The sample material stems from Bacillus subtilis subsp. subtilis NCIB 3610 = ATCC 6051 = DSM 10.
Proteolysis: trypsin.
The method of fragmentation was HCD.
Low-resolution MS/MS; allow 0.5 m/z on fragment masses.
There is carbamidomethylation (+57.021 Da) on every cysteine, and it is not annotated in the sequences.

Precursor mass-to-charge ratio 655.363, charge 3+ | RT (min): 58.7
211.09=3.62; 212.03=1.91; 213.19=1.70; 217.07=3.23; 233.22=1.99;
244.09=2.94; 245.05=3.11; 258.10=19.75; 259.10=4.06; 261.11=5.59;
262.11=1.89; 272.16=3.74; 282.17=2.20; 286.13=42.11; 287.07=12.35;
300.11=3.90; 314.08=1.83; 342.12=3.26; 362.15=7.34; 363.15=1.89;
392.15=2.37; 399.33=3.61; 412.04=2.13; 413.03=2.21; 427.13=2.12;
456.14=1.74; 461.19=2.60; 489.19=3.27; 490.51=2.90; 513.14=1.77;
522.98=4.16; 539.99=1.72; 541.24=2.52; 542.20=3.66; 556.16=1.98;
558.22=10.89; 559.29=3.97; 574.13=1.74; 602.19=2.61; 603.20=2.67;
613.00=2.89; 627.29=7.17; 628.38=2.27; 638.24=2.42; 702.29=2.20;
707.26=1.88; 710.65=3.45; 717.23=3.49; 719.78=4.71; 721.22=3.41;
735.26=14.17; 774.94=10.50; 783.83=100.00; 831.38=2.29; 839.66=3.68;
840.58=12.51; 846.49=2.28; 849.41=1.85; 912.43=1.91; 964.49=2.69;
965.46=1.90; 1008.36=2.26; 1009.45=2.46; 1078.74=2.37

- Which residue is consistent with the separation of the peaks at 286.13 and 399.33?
  Gap: 113.20 | Match: leucine or isoleucine (L/I) | Residue mass: 113.08

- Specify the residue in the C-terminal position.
  K (lysine).

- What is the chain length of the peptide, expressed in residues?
  Length: 16 residues.

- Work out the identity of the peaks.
  261.11  y2 +NK
362.15  y3 +T
461.19  y4 +V
849.41  y7 +KYP
964.49  y8 +D
613.00  y10²⁺ +FI
735.26  y12²⁺ +PF
783.83  y13²⁺ +P
286.13  b2 +VW
399.33  b3 +L
244.09  y2-NH3
541.24  y5-NH3
258.10  a2
558.22  y5 or b9²⁺
363.15  y3 M+1
965.46  y8 M+1

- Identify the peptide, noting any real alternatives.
  VWLPPFFIDKYPVTNK
Match probability: 0.99